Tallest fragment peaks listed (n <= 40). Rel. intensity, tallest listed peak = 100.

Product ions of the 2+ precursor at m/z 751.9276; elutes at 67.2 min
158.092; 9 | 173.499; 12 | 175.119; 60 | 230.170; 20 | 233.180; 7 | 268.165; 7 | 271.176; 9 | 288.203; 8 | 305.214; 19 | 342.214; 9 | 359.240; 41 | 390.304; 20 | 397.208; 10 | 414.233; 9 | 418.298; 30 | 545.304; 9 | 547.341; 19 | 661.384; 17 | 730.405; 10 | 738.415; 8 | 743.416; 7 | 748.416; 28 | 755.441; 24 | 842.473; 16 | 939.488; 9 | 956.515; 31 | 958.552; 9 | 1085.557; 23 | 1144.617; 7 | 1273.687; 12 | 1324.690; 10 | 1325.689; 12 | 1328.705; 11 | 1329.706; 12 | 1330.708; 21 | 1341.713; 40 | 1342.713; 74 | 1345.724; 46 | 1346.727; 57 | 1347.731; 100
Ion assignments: 175.119 [y1], 359.240 [y3], 956.515 [y9], 418.298 [b1], 748.416 [b4], 755.441 [y7], 1085.557 [y10], 390.304 [a1], 305.214 [cleaved tag], 547.341 [b2], 661.384 [b3], 842.473 [y8], 397.208 [int. PLGE], 730.405 [b4-H2O], 958.552 [b6], 545.304 [y5], 342.214 [y3-NH3], 158.092 [y1-NH3], 939.488 [y9-NH3], 271.176 [y2-NH3], 288.203 [y2], 738.415 [y7-NH3], 268.165 [int. PLG], 1144.617 [b8], 743.416 [precursor-NH3^2]
Assignment: [TMTpro]-LENSPLGEALR, near certain, 99%
Calculated mass: 1501.8425 Da
Error: -1.2 ppm
Cleavages seen: 8 of 10
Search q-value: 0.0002
Source protein: OCIA domain-containing protein 1 (Ociad1, Q5XIG4)
Protein positions: 105-115
Species: Rattus norvegicus
Observed mass: 1501.841 Da
Stretches of unproven order: P5-L6, G7-E8

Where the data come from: Sample from Rattus norvegicus. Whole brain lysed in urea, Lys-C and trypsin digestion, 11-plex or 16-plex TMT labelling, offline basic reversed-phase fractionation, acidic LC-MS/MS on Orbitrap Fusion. Sample conditions: material: whole brain. The peptides come from proteins digested with trypsin. Setup: Orbitrap Fusion, HCD.